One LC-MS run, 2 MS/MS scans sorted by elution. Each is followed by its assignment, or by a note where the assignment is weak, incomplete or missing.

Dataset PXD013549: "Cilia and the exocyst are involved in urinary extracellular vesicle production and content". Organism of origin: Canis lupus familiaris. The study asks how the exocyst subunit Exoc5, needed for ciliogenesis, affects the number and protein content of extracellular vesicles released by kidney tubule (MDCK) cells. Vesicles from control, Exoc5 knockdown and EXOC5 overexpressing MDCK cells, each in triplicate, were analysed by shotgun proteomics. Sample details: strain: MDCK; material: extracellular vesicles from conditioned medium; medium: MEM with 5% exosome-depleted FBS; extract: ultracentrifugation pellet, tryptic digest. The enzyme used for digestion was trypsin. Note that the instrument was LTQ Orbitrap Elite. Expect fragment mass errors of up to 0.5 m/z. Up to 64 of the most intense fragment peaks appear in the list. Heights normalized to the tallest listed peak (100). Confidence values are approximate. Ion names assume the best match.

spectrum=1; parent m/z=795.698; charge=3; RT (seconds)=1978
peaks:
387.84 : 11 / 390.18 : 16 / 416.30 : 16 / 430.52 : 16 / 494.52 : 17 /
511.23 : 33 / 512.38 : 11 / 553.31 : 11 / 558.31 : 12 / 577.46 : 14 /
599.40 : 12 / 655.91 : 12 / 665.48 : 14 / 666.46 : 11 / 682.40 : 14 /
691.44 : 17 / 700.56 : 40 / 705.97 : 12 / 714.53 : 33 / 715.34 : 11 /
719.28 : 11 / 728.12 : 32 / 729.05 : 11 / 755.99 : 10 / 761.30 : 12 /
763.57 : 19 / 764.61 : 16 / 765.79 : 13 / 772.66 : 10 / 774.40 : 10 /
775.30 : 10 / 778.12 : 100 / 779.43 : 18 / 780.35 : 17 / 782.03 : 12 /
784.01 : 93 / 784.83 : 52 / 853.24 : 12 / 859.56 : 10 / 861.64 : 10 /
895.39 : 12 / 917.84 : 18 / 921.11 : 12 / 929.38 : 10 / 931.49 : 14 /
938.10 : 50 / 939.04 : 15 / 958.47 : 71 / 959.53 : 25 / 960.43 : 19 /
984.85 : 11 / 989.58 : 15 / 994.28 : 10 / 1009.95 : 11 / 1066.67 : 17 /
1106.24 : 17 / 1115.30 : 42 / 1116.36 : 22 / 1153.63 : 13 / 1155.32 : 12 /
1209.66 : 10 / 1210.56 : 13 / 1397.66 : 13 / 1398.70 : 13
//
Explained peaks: y3 +SQR = 390.18, y4 +Y = 553.31, y7 +YNQ = 958.47, y9 +GH(cam) = 1209.66, y10²⁺ +T = 655.91, y11 +S = 1397.66, y12²⁺ +G = 728.12, y16²⁺ = 938.10, y19²⁺ +GAE = 1066.67, y20²⁺ +P = 1115.30, b5 = 511.23, b7 +PG = 665.48, b9 +HE = 931.49, b14²⁺ = 714.53, b16²⁺ +YN = 853.24, b18-H2O²⁺ = 989.58, a8 = 774.40, b20²⁺ or y20-H2O²⁺ = 1106.24, b5 13C = 512.38, y7 13C = 959.53, y11 13C = 1398.70
Peptide: RPGAEPGHEGSTGH(cam)YNQYSQR
Probability: 0.50
Competing matches: RPGAEPGH(cam)EGSTGHYNQYSQR, probability 0.20
The fragments leave the site open.
Precursor neutral mass: 2384.072 Da

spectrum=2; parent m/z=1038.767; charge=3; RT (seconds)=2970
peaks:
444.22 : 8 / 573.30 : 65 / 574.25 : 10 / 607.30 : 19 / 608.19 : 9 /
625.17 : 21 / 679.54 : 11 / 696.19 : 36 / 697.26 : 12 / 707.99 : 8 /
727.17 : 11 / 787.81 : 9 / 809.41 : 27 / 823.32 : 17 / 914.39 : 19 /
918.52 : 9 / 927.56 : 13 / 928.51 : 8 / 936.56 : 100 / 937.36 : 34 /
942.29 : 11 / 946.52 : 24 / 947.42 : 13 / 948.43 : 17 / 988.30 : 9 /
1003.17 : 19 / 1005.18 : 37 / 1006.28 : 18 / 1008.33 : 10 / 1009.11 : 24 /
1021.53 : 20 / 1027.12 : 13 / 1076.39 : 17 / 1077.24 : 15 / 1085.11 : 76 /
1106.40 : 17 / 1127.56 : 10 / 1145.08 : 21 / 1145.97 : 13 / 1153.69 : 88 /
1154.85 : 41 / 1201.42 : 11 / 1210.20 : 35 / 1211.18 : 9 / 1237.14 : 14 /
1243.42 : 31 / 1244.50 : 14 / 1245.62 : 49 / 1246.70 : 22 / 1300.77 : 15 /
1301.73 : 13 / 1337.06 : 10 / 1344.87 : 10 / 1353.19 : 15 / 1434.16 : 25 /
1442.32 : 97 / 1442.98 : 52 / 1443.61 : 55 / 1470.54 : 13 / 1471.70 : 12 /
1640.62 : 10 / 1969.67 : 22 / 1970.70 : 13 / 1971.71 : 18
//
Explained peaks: y4 = 444.22, y10²⁺ = 573.30, y12²⁺ +PD = 679.54, y13²⁺ +G = 707.99, y14²⁺ +C(cam) = 787.81, y15²⁺ +A = 823.32, y17²⁺ +PE = 936.56, y18²⁺ +H = 1005.18, y19²⁺ +C(cam) = 1085.11, y20²⁺ +H = 1153.69, y21²⁺ +L = 1210.20, y22²⁺ +A = 1245.62, y24²⁺ +SQ(-nh3) = 1344.87, b5 = 625.17, b6 +A = 696.19, b7 +L = 809.41, b9 +HC(cam) = 1106.40, b10 +H = 1243.42, b17 = 1969.67, b25²⁺ = 1442.32, b26²⁺ +G = 1470.54, y10-H2O = 1127.56, y17-H2O²⁺ or b16²⁺ = 927.56, y19-NH3²⁺ or y19-H2O²⁺ = 1076.39, b10 13C = 1244.50, b17 13C = 1970.70
Peptide: C(cam)EHSQ(-nh3)ALHC(cam)HPEAC(cam)GPDATC(cam)VNRPDGR
Probability: 0.70
Precursor neutral mass: 3113.279 Da